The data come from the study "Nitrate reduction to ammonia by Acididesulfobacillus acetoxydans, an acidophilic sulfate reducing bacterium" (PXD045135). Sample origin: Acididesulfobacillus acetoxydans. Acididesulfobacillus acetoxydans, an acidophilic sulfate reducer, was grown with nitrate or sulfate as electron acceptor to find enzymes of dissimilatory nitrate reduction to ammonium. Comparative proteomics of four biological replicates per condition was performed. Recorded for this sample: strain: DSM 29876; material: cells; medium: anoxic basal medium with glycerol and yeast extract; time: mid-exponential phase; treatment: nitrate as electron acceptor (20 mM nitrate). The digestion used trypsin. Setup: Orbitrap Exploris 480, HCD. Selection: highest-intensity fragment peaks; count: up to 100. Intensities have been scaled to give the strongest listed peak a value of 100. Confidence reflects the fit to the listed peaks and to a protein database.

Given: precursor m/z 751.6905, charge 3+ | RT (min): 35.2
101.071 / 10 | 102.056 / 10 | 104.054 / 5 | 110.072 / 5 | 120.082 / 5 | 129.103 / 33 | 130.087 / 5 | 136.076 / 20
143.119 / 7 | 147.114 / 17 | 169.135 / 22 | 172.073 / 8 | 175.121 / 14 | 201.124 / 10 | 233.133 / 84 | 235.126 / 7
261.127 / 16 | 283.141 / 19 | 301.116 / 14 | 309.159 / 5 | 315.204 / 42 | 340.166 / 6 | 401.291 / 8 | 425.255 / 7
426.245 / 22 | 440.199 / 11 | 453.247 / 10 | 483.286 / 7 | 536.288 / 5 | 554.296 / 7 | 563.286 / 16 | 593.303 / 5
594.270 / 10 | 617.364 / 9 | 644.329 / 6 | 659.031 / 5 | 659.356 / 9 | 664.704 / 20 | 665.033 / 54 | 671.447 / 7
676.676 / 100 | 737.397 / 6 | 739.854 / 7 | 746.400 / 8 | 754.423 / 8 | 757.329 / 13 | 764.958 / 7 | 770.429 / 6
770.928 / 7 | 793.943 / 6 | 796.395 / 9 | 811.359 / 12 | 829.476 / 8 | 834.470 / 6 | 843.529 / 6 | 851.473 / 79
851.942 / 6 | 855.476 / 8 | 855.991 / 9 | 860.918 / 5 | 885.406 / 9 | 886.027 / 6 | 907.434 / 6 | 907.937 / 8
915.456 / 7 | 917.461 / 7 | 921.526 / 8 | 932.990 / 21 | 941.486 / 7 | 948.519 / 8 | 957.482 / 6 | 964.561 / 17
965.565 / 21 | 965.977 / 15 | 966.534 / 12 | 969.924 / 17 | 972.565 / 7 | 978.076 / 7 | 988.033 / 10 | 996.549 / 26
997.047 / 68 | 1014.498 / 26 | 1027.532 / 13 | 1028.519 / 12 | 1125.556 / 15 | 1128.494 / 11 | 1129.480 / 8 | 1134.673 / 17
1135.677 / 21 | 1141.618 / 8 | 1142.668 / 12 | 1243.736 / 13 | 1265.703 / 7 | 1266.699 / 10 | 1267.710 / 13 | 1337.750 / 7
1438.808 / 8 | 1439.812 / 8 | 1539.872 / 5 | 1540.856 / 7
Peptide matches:
1. PPNMPGYQENPSGYKYDPAK | almost certain
Elemental formula: C101H145N25O32S | Explained intensity: 22% | Backbone bonds with an ion: 11 of 19 | Neutral mass: 2252.050 Da | Termini: one end was not made by the enzyme | Order taken from the database: P1-N3, P5-G6, E9-N10, G13-K15, Y16-D17, P18-A19
Peak identities: 147.114 is y1, 315.204 is y3, 593.303 is y5, 941.486 is y8, 1028.519 is y9, 1125.556 is y10, 563.286 is y10^2, 907.434 is y16^2, 309.159 is b3, 440.199 is b4, 594.270 is b6, 757.329 is b7, 885.406 is b8, 1128.494 is b10, 969.924 is b17^2, 129.103 is y1-18, 130.087 is y1-17, 201.124 is y2-17, 739.854 is y13-18^2, 101.071 is immonium Q, 102.056 is immonium E, 104.054 is immonium M, 136.076 is immonium Y, 907.937 is y16^2 isotope